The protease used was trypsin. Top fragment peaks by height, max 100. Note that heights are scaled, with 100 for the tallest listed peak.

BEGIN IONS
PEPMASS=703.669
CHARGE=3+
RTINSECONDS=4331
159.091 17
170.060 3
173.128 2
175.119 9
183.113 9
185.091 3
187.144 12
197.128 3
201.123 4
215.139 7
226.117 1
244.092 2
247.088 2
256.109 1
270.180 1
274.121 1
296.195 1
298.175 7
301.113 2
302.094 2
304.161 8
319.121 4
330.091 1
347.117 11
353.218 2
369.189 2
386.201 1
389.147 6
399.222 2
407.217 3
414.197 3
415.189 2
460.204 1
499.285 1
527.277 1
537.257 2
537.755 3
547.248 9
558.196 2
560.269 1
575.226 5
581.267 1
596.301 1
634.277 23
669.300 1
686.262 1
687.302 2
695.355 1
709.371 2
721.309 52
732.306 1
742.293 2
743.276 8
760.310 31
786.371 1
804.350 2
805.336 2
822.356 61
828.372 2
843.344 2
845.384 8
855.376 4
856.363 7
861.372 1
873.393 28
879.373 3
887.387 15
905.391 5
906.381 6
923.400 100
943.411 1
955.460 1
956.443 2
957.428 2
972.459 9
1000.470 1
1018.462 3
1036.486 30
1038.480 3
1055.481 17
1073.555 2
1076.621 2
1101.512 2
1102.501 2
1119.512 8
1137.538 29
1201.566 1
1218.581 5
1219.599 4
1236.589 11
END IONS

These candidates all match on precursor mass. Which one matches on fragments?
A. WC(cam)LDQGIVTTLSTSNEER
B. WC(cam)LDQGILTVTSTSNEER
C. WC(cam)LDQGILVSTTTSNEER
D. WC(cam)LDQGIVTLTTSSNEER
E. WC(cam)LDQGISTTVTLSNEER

D (WC(cam)LDQGIVTLTTSSNEER). The b and y ion matches total 14 for A, 12 for B, 10 for C, 16 for D and 10 for E.

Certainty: confident, 99%
Assignments: [(159.091, "immonium W"), (173.128, "internal VT-CO"), (175.119, "y1"), (183.113, "internal VT-H2O"), (187.144, "internal TL-CO"), (197.128, "internal TL-H2O"), (201.123, "internal VT"), (215.139, "internal TL"), (244.092, "internal DQ"), (270.180, "internal GIV"), (274.121, "internal C(cam)L"), (301.113, "internal DQG"), (304.161, "y2"), (319.121, "a2"), (347.117, "b2"), (389.147, "internal C(cam)LD"), (414.197, "internal LDQG"), (415.189, "y3-H2O"), (460.204, "b3"), (547.248, "y4"), (560.269, "y10-H2O++"), (575.226, "b4"), (634.277, "y5"), (686.262, "b5-NH3"), (695.355, "y13-NH3++"), (721.309, "y6"), (742.293, "b6-H2O"), (743.276, "b6-NH3"), (760.310, "b6"), (804.350, "y7-H2O"), (805.336, "y7-NH3"), (822.356, "y7"), (855.376, "b7-H2O"), (856.363, "b7-NH3"), (873.393, "b7"), (905.391, "y8-H2O"), (906.381, "y8-NH3"), (923.400, "y8"), (972.459, "b8"), (1018.462, "y9-H2O"), (1036.486, "y9"), (1055.481, "b9-H2O"), (1119.512, "y10-H2O"), (1137.538, "y10"), (1218.581, "y11-H2O"), (1236.589, "y11")]